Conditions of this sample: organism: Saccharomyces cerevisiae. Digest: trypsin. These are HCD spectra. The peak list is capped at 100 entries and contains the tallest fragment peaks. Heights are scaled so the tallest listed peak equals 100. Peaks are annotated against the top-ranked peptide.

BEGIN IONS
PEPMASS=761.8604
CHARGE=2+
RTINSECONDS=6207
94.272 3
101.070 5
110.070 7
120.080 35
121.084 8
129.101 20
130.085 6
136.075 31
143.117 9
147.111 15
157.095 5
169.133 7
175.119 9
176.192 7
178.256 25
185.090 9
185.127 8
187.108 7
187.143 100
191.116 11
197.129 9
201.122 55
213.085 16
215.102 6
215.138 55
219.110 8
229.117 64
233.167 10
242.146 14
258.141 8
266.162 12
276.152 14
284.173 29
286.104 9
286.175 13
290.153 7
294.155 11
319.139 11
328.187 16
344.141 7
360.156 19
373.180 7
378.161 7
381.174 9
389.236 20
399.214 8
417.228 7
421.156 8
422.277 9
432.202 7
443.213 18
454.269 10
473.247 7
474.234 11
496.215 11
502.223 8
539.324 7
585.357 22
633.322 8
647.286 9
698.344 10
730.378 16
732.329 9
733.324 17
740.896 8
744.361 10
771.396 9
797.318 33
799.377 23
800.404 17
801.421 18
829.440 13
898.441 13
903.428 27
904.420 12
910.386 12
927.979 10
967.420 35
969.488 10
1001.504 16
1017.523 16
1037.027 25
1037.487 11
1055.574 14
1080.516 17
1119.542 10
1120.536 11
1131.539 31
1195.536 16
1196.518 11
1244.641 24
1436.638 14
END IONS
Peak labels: y(1) +K 147.111; y(3) +SM[Oxidation] 381.174; y(4) +D 496.215; y(6) +WD 797.318; y(7) +I 910.386; y(8) +G 967.420; y(9) +L 1080.516; y(10) +D 1195.536; b(2) +DL 229.117; b(3) +V 328.187; b(4) +D 443.213; y(1)-NH3 130.085; y(8)-CH4SO 903.428; y(10)-CH4SO 1131.539; a(2) 201.122
Match: DLVDLGIWDDSM[Oxidation]K - near certain, 99%
Modified residues: oxidation on M12; Elemental formula: C66H103N15O24S; Theoretical neutral mass: 1521.7021 Da; Backbone bonds with an ion: 9 of 12; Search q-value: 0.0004